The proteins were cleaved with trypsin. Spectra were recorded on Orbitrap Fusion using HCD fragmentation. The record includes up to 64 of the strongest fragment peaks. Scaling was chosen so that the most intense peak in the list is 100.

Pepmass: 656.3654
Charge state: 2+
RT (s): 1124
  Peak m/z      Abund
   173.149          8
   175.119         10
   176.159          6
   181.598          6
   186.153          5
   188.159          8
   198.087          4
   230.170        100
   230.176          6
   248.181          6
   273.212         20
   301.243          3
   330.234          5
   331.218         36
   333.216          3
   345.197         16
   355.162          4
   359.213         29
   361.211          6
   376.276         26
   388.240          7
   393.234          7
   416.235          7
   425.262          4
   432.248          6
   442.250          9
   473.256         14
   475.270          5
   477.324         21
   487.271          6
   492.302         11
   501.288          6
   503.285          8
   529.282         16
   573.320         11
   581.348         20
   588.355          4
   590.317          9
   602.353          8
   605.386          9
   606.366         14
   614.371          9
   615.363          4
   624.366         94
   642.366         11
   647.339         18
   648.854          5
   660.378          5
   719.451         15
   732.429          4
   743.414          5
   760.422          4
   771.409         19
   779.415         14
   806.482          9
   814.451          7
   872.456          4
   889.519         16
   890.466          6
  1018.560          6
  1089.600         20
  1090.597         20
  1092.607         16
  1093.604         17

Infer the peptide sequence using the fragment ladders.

The precursor's neutral mass is 1310.716 Da, given m/z 656.3654 and charge 2+.

The y series goes from the C-terminus, and its starting value is water plus a proton (19.018):
y1 376.276: +357.258 = K(+229.16)
y2 477.324: +101.048 = T
y3 606.366: +129.042 = E
y4 719.451: +113.085 = L/I
y5 806.482: +87.031 = S
Last y -> MH+ (whole peptide): 505.24 = a gap (could be E + M(+15.99), after taking off the terminal +229.16, in either order)

Sequence with mass gaps: <gap 505.24>SLETK[TMT6plex]. L = Leu or Ile.

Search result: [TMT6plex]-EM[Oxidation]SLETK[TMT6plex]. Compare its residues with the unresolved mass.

505.24 Da is [TMT6plex]-EM[Oxidation], whose residues add up to 505.241.
The whole peptide comes to 1310.716 Da, against 1310.716 measured.

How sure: 99%
Fragment assignments:
- 230.170: tag ion
- 331.218: a1
- 359.213: b1
- 376.276: y1
- 442.250: b2-CH4SO
- 477.324: y2
- 529.282: b3-CH4SO
- 588.355: y3-H2O
- 606.366: y3
- 624.366: prec-CH4SO(2+)
- 642.366: b4-CH4SO
- 719.451: y4
- 771.409: b5-CH4SO
- 806.482: y5
- 872.456: b6-CH4SO
- 889.519: y6-CH4SO